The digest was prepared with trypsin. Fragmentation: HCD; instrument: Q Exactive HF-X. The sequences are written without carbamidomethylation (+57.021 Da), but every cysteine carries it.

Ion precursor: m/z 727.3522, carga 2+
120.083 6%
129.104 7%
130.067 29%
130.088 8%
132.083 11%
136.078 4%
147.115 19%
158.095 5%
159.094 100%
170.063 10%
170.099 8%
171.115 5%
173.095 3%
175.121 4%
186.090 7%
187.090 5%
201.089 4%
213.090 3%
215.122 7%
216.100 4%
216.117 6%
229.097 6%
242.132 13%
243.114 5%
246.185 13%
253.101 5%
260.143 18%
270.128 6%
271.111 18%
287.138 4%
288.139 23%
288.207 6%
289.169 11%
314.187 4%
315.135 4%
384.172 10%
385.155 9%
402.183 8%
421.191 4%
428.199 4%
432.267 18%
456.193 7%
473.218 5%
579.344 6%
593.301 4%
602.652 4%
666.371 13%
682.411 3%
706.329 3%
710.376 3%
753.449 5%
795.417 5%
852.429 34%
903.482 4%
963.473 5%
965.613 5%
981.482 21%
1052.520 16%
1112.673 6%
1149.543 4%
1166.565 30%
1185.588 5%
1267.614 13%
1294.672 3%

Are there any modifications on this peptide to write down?
No reportable modification.

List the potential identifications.
WTNAEGESFWVK
Est. probability: 99%

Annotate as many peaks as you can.
120.083 [immonium F]; 129.104 [y1-18]; 130.088 [y1-17]; 147.115 [y1]; 158.095 [NA-28 internal]; 159.094 [immonium W]; 173.095 [AE-28 internal]; 186.090 [NA internal]; 201.089 [AE internal]; 216.100 [TN internal]; 246.185 [y2]; 260.143 [a2]; 270.128 [b2-18]; 287.138 [TNA internal]; 288.139 [b2]; 315.135 [NAE internal]; 384.172 [b3-18]; 385.155 [b3-17]; 402.183 [b3]; 421.191 [SFW internal]; 432.267 [y3]; 456.193 [b4-17]; 473.218 [b4]; 666.371 [y5]; 795.417 [y6]; 963.473 [y8-18]; 981.482 [y8]; 1052.520 [y9]; 1149.543 [y10-17]; 1166.565 [y10]; 1267.614 [y11]

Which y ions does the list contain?
y1, y2, y3, y5, y6, y8, y9, y10 and y11.

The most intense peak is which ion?
At m/z 159.094 the ion is immonium W, which denotes the immonium ion of tryptophan.